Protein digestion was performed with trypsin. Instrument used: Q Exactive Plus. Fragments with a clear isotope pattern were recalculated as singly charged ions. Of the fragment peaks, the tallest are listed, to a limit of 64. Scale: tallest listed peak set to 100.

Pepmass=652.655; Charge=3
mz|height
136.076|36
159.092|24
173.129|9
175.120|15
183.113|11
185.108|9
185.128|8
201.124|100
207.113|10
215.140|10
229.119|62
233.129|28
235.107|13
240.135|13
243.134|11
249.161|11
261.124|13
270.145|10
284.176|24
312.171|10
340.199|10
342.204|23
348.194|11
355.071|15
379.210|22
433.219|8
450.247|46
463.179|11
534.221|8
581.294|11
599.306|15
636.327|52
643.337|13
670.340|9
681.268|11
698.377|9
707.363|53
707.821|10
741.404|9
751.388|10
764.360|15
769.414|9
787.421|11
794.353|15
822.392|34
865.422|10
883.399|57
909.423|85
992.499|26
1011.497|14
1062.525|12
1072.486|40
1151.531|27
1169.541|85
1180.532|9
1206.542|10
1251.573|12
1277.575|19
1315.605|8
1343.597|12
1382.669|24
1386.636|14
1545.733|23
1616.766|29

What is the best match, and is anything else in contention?
VTIDTSVAPYSDAWAGFR, probability 0.99

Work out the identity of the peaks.
136.076 immonium Y | 159.092 immonium W | 173.129 a2 | 175.120 y1 | 183.113 b2-H2O | 201.124 b2 | 215.140 int. TI | 229.119 int. ID | 233.129 int. PY-CO | 261.124 int. PY | 379.210 y3 | 433.219 y4-NH3 | 450.247 y4 | 534.221 int. PYSDA | 599.306 b6-H2O | 636.327 y5 | 698.377 b7-H2O | 707.363 y6 | 764.360 y14^2+ | 769.414 b8-H2O | 787.421 b8 | 822.392 y7 | 909.423 y8 | 1072.486 y9 | 1151.531 y10-H2O | 1169.541 y10 | 1616.766 b16-H2O